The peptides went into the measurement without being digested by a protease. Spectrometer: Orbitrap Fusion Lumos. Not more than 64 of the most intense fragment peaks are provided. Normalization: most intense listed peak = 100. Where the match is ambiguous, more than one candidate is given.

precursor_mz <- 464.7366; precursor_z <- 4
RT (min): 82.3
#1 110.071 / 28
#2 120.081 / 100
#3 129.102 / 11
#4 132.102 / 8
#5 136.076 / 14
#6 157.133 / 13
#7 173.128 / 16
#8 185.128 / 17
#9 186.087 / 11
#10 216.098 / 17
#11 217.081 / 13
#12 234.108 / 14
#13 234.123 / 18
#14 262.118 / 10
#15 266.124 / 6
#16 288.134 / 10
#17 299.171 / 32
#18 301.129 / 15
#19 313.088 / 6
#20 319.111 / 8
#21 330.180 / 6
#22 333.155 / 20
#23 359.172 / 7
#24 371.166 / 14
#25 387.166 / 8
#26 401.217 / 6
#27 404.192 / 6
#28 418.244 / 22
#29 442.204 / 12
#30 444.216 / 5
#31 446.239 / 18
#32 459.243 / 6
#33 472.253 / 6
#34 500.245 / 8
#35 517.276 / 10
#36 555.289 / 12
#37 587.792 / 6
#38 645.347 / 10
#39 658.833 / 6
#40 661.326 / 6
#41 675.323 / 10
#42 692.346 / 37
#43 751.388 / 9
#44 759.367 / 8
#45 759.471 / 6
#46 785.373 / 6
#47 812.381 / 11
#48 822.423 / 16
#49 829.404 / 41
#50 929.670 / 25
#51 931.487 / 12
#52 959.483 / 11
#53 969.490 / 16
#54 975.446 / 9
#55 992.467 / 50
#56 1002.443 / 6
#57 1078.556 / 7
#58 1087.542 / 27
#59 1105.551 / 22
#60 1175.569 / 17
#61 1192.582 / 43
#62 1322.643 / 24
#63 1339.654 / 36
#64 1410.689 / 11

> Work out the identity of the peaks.
y2 (234.108), y3 (371.166), y3^2 (186.087), y4 (442.204), y5 (555.289), y6 (692.346), y7 (829.404), y8 (992.467), y9 (1105.551), y10 (1192.582), y11 (1339.654), y12 (1410.689), b2 (185.128), b3 (299.171), b4 (446.239), b5 (517.276), y2-18 (216.098), y2-17 (217.081), y6-17 (675.323), y7-17 (812.381), y8-17 (975.446), y9-18 (1087.542), y10-18^2 (587.792), y11-18^2 (661.326), b5-17 (500.245), a2 (157.133), a4 (418.244), internal NF-28 (234.123), internal NF (262.118), internal HQ (266.124), internal YH (301.129), internal ANF (333.155), internal ANFA (404.192), internal HHLA (459.243), imm. H (110.071), imm. F (120.081), imm. Y (136.076)

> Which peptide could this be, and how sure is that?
{"LANFAFSIYHHLAHQS": "99%"}